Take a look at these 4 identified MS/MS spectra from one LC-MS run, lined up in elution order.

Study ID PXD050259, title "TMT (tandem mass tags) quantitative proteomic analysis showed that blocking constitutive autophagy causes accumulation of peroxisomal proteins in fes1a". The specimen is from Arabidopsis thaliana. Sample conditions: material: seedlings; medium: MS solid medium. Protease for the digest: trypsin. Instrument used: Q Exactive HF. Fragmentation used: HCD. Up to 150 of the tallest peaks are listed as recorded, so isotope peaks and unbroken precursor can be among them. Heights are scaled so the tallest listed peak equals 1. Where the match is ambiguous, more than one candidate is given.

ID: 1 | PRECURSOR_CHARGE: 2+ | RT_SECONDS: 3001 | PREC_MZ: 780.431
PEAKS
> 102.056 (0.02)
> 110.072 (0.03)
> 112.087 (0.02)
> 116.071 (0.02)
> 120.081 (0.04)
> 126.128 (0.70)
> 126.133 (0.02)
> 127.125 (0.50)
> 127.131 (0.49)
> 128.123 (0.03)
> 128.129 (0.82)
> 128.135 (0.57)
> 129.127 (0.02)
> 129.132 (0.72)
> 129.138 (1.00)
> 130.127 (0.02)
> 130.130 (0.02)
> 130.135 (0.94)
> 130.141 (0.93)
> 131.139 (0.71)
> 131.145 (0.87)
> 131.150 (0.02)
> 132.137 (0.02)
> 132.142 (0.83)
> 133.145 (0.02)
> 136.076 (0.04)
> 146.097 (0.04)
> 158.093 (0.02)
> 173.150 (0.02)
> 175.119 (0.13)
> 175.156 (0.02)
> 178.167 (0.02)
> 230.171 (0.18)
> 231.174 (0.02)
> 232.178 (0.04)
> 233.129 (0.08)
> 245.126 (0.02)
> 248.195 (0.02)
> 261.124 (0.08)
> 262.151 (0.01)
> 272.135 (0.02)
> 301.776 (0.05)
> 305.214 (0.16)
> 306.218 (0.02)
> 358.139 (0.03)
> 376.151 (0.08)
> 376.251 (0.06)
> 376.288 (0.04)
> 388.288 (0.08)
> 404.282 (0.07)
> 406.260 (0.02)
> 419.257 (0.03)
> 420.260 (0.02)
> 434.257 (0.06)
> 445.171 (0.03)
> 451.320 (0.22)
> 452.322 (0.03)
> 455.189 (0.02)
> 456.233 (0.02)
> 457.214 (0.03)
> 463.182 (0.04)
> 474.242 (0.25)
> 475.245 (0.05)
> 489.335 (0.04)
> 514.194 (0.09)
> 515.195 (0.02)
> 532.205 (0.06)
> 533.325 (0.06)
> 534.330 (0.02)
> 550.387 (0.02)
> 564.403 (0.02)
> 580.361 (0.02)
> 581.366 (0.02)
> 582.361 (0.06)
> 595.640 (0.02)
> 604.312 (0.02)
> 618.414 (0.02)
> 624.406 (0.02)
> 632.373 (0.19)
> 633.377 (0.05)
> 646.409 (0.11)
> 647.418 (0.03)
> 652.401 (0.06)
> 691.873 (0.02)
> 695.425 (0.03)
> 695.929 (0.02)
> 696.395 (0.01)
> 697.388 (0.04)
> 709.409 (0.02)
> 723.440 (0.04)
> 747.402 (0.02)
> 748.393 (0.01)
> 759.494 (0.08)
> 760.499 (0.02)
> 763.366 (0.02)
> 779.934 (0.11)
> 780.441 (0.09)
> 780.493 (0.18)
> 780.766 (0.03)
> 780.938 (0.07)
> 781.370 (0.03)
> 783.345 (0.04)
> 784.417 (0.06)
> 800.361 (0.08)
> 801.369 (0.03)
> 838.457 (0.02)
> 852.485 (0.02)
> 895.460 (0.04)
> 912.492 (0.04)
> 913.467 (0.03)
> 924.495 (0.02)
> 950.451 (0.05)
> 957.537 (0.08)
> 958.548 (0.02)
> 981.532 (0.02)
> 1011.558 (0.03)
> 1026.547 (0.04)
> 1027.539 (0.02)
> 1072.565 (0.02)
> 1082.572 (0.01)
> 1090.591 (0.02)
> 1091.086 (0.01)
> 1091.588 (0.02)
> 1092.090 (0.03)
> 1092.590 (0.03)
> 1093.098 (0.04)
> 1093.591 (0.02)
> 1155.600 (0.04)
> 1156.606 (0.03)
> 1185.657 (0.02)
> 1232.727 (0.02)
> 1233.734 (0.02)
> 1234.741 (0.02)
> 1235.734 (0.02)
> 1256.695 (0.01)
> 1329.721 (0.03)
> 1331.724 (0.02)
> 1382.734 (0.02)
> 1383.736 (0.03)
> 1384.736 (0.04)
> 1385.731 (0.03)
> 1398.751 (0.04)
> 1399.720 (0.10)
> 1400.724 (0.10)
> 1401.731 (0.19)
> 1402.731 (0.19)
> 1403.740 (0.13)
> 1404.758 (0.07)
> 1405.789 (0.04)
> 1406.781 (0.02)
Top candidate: [TMTpro]-VEIIPNDQGNR picked at isotope +1, 0.99
Chemical formula: C60[13C]7H112N18[15N]2O22; Backbone bonds with an ion: 6 of 10
Labelled peaks: 129.138 is tag reporter, 130.135 is tag reporter, 130.141 is tag reporter, 131.145 is tag reporter, 132.142 is tag reporter, 128.129 is tag reporter, 129.132 is tag reporter, 131.139 is tag reporter, 126.128 is tag reporter, 128.135 is tag reporter, 127.125 is tag reporter, 127.131 is tag reporter, 474.242 is y4, 305.214 is whole tag, 175.119 is y1, 779.934 is precursor++, 646.409 is b3, 780.441 is precursor++ isotope, 759.494 is b4, 800.361 is y7, 780.938 is precursor++ 2nd isotope, 404.282 is b1, 533.325 is b2, 475.245 is y4 isotope, 1384.736 is b10, 783.345 is y7-NH3, 376.288 is a1, 1385.731 is b10 isotope, 128.123 is tag reporter, 457.214 is y4-NH3, 801.369 is y7 isotope, 618.414 is a3, 272.135 is y2-NH3, 131.150 is tag reporter, 112.087 is Imm-R-NH3, 102.056 is Imm-E, 126.133 is tag reporter, 306.218 is whole tag isotope, 158.093 is y1-NH3, 534.330 is b2 isotope, 455.189 is internal PNDQ, 132.137 is tag reporter, 129.127 is tag reporter, 760.499 is b4 isotope, 133.145 is tag reporter, 456.233 is y4-H2O, 130.130 is tag reporter

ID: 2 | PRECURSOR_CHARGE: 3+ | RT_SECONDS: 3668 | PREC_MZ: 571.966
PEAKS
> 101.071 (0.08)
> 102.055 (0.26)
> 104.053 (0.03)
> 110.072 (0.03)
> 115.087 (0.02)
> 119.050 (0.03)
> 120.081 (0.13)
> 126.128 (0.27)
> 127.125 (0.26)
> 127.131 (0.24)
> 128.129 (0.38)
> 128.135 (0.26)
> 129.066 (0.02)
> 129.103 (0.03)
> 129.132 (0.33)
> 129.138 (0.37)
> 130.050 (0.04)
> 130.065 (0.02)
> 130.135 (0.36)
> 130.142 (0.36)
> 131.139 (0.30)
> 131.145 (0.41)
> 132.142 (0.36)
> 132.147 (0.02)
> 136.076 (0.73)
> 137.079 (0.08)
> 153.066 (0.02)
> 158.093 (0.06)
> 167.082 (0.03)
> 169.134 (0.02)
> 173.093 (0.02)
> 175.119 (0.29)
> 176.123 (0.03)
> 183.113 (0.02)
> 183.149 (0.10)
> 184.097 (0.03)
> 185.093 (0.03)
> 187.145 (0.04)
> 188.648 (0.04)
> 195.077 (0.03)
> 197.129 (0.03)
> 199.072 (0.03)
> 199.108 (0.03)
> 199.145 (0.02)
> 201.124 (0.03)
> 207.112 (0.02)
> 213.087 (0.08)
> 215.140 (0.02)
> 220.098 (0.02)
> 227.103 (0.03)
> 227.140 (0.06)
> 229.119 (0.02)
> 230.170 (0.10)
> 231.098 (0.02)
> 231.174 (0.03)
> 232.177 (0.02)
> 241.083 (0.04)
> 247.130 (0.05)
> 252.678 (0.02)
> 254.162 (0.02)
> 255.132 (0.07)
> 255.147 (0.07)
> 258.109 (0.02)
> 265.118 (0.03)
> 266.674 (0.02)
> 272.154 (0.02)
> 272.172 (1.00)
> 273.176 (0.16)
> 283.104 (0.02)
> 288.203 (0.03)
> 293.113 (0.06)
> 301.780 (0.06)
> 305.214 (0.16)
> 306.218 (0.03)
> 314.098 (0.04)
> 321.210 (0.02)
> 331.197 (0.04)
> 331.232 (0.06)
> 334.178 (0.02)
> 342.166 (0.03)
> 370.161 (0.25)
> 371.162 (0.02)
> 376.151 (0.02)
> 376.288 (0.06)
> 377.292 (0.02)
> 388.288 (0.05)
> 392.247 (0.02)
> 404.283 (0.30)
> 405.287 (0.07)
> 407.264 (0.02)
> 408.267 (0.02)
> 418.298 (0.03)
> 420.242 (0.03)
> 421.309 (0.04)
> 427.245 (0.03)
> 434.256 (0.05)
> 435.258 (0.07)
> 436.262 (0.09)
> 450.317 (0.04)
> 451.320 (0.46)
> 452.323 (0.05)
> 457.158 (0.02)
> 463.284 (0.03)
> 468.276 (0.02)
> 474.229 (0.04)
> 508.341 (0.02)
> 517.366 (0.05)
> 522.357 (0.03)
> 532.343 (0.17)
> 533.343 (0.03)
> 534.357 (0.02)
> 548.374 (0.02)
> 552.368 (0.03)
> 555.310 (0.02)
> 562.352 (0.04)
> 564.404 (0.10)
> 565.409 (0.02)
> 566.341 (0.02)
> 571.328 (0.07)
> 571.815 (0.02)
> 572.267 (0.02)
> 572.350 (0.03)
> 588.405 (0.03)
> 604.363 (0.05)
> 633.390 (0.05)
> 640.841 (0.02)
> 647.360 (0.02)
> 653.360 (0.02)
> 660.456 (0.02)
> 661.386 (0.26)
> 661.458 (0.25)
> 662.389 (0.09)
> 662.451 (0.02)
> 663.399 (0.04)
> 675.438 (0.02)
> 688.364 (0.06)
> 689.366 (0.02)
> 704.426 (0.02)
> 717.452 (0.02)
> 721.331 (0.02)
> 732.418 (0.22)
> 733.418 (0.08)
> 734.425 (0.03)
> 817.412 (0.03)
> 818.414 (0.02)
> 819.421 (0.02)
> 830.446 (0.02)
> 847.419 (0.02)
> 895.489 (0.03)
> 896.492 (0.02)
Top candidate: [TMTpro]-VQEAYETLSDPR picked at isotope +2, 0.99
Chemical formula: C68[13C]7H119N17[15N]2O26; Backbone bonds with an ion: 9 of 11
Labelled peaks: 272.172 is y2, 136.076 is Imm-Y, 131.145 is tag reporter, 128.129 is tag reporter, 129.138 is tag reporter, 130.135 is tag reporter, 132.142 is tag reporter, 130.142 is tag reporter, 129.132 is tag reporter, 131.139 is tag reporter, 404.283 is b1, 175.119 is y1, 126.128 is tag reporter, 127.125 is tag reporter, 128.135 is tag reporter, 661.386 is b3, 102.055 is Imm-E, 127.131 is tag reporter, 732.418 is b4, 532.343 is b2, 305.214 is whole tag, 273.176 is y2 isotope, 662.389 is b3 isotope, 137.079 is Imm-Y isotope, 213.087 is internal DP, 733.418 is b4 isotope, 101.071 is Imm-Q, 255.147 is y2-NH3, 405.287 is b1 isotope, 158.093 is y1-NH3, 376.288 is a1, 688.364 is y6, 293.113 is internal YE, 633.390 is a3, 663.399 is b3 2nd isotope, 187.145 is internal TL-CO, 474.229 is y4, 895.489 is b5, 817.412 is y7, 201.124 is internal LS, 533.343 is b2 isotope, 265.118 is internal YE-CO, 197.129 is internal TL-H2O, 734.425 is b4 2nd isotope, 185.093 is internal DP-CO, 306.218 is whole tag isotope, 176.123 is y1 isotope, 689.366 is y6 isotope, 258.109 is internal QE, 231.098 is internal ET, 704.426 is a4, 254.162 is y2-H2O, 818.414 is y7 isotope, 896.492 is b5 isotope, 132.147 is tag reporter, 183.113 is internal LS-H2O, 215.140 is internal TL, 819.421 is y7 2nd isotope, 377.292 is a1 isotope

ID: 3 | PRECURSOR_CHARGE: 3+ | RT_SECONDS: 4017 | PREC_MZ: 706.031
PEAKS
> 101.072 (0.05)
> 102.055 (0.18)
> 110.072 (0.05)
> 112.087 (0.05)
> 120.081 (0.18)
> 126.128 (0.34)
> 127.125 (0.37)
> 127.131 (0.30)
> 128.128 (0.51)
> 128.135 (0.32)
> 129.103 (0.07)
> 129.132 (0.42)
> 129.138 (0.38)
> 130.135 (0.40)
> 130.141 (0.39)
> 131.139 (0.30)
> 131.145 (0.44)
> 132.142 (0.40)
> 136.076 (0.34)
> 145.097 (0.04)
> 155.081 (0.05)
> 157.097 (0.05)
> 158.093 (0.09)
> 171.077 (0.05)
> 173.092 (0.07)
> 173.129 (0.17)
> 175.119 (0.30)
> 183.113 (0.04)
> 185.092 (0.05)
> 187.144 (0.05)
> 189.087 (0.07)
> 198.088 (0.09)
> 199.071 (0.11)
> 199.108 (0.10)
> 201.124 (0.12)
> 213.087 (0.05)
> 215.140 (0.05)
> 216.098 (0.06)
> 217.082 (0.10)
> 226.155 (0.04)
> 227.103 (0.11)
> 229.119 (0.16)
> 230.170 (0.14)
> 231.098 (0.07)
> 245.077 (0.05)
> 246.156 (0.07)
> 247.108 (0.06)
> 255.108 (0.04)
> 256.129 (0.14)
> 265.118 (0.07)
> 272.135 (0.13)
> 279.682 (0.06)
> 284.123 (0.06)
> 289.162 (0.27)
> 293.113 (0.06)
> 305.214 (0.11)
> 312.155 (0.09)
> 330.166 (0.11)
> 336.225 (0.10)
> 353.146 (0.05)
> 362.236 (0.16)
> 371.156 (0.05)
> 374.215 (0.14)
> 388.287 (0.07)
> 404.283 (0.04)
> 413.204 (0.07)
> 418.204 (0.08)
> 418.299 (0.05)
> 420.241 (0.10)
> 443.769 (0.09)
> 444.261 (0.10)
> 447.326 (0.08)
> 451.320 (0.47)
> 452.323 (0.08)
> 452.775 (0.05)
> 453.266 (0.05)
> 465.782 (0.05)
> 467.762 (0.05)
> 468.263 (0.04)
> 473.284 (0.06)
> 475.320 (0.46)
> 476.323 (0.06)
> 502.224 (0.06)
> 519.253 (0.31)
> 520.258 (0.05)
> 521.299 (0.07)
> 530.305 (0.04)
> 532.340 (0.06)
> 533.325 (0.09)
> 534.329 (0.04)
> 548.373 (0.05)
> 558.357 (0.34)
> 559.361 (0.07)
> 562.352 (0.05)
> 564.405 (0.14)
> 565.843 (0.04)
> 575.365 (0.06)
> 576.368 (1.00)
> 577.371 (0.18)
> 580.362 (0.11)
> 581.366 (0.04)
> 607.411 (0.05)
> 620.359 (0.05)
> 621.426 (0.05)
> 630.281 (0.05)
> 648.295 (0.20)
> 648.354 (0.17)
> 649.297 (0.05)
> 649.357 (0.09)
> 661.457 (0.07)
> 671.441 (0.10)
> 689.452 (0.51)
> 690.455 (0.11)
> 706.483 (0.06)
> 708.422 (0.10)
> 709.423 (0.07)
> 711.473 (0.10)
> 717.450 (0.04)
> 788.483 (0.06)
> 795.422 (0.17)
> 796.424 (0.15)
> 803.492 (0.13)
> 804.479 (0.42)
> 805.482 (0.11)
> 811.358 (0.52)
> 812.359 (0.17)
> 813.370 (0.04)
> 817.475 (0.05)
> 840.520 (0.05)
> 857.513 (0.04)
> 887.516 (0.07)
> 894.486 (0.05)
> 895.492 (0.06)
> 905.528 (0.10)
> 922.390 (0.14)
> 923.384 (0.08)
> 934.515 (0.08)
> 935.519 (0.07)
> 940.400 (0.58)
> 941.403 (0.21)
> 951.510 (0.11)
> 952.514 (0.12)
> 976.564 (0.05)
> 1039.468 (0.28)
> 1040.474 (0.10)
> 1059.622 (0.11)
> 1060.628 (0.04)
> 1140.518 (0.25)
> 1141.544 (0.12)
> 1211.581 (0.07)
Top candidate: [TMTpro]-GITIN[Deamidated]TATVEYETENR, 0.95
Chemical formula: C84[13C]7H147N21[15N]2O34; Backbone bonds with an ion: 15 of 15
Labelled peaks: 576.368 is b3, 940.400 is y7, 811.358 is y6, 689.452 is b4, 128.128 is tag reporter, 475.320 is b2, 131.145 is tag reporter, 804.479 is b5, 129.132 is tag reporter, 132.142 is tag reporter, 130.135 is tag reporter, 130.141 is tag reporter, 129.138 is tag reporter, 127.125 is tag reporter, 558.357 is b3-H2O, 126.128 is tag reporter, 136.076 is Imm-Y, 128.135 is tag reporter, 519.253 is y4, 131.139 is tag reporter, 127.131 is tag reporter, 175.119 is y1, 1039.468 is y8, 289.162 is y2, 1140.518 is y9, 941.403 is y7 isotope, 648.295 is y5, 577.371 is b3 isotope, 102.055 is Imm-E, 173.129 is internal TV-CO, 812.359 is y6 isotope, 229.119 is internal IN[Deamidated], 362.236 is b1, 922.390 is y7-H2O, 272.135 is y2-NH3, 201.124 is internal TV, 805.482 is b5 isotope, 690.455 is b4 isotope, 305.214 is whole tag, 330.166 is internal TIN[Deamidated], 199.071 is internal N[Deamidated]T-H2O, 1040.474 is y8 isotope, 217.082 is internal N[Deamidated]T, 671.441 is b4-H2O, 905.528 is b6, 158.093 is y1-NH3, 312.155 is internal TIN[Deamidated]-H2O, 447.326 is a2, 418.204 is y3, 265.118 is internal EY-CO, 559.361 is b3-H2O isotope, 173.092 is internal TA, 189.087 is internal N[Deamidated]T-CO, 231.098 is internal ET, 887.516 is b6-H2O, 661.457 is a4, 293.113 is internal EY, 476.323 is b2 isotope, 502.224 is y4-NH3, 187.144 is internal IT-CO, 213.087 is internal ET-H2O, 155.081 is internal TA-H2O, 112.087 is Imm-R-NH3, 520.258 is y4 isotope, 649.297 is y5 isotope, 548.373 is a3, 215.140 is internal IT, 976.564 is b7, 630.281 is y5-H2O, 183.113 is internal TV-H2O, 145.097 is internal TA-CO, 813.370 is y6 2nd isotope

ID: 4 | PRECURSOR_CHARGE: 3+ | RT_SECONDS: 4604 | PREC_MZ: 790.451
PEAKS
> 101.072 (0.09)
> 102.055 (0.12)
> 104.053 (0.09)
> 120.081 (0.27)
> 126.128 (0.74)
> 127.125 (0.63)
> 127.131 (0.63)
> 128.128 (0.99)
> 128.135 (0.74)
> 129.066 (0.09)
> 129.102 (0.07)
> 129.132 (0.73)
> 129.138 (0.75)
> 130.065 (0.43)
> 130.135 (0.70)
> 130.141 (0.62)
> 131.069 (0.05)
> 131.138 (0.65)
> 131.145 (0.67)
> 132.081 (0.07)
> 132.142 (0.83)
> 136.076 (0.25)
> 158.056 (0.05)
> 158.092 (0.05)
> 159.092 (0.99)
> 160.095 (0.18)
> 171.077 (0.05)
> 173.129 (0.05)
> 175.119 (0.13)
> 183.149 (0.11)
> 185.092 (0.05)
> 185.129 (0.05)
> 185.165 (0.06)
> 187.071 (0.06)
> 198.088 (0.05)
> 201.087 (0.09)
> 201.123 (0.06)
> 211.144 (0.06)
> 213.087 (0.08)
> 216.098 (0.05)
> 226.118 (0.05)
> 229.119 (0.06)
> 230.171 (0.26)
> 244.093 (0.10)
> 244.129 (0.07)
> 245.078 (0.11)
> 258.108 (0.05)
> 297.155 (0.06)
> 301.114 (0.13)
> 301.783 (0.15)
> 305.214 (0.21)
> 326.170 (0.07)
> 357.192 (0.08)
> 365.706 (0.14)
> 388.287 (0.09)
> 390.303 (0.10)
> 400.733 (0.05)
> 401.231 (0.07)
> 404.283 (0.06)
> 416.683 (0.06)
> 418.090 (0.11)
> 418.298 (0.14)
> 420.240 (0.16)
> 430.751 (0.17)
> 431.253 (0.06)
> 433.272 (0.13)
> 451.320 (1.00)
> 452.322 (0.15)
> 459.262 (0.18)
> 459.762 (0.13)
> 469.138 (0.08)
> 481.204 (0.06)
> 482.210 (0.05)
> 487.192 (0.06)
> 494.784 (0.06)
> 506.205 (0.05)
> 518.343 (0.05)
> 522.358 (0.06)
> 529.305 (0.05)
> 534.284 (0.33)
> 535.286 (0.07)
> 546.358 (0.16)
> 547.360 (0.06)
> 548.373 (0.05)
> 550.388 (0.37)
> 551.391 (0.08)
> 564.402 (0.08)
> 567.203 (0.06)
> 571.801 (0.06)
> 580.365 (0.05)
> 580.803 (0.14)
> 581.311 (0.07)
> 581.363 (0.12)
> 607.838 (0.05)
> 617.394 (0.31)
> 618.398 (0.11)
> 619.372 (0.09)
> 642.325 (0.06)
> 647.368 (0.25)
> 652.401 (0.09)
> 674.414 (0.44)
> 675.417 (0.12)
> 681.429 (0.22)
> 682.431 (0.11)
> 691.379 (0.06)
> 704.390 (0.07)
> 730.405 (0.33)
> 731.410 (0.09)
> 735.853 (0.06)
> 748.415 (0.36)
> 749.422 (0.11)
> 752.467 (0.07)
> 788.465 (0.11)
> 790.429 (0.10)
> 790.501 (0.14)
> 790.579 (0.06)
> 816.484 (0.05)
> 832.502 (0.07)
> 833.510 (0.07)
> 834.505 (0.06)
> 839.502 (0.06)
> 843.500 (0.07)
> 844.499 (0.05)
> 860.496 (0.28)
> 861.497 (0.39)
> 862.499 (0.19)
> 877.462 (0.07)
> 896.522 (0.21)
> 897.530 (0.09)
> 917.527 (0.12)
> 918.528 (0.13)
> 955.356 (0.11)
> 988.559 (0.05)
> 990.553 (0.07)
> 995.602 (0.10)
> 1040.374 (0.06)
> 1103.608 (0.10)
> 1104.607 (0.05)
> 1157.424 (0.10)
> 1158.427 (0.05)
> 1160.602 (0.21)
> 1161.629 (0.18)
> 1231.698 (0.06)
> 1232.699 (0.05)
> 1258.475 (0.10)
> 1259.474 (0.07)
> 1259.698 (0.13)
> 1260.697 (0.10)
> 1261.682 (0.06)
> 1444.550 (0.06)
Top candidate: [TMTpro]-QIAGWGADGVIVGSAMVK[TMTpro] picked at isotope +2, 0.99
Chemical formula: C94[13C]14H177N23[15N]4O29S; Backbone bonds with an ion: 14 of 17
Labelled peaks: 451.320 is y1, 128.128 is tag reporter, 159.092 is Imm-W, 132.142 is tag reporter, 129.138 is tag reporter, 128.135 is tag reporter, 126.128 is tag reporter, 129.132 is tag reporter, 130.135 is tag reporter, 131.145 is tag reporter, 131.138 is tag reporter, 127.125 is tag reporter, 127.131 is tag reporter, 130.141 is tag reporter, 674.414 is b4, 861.497 is b5 isotope, 550.388 is y2, 617.394 is b3, 860.496 is b5, 681.429 is y3, 305.214 is whole tag, 896.522 is y6, 1160.602 is b9, 862.499 is b5 2nd isotope, 160.095 is Imm-W isotope, 546.358 is b2, 452.322 is y1 isotope, 918.528 is b6 isotope, 301.114 is internal GADG, 433.272 is b1, 917.527 is b6, 675.417 is b4 isotope, 682.431 is y3 isotope, 618.398 is b3 isotope, 244.093 is internal GAD, 104.053 is Imm-M, 101.072 is Imm-Q, 897.530 is y6 isotope, 551.391 is y2 isotope, 752.467 is y4, 832.502 is a5, 833.510 is a5 isotope, 244.129 is internal VGS, 547.360 is b2 isotope, 839.502 is y5, 226.118 is internal VGS-H2O, 216.098 is internal GSA, 988.559 is b7, 198.088 is internal GSA-H2O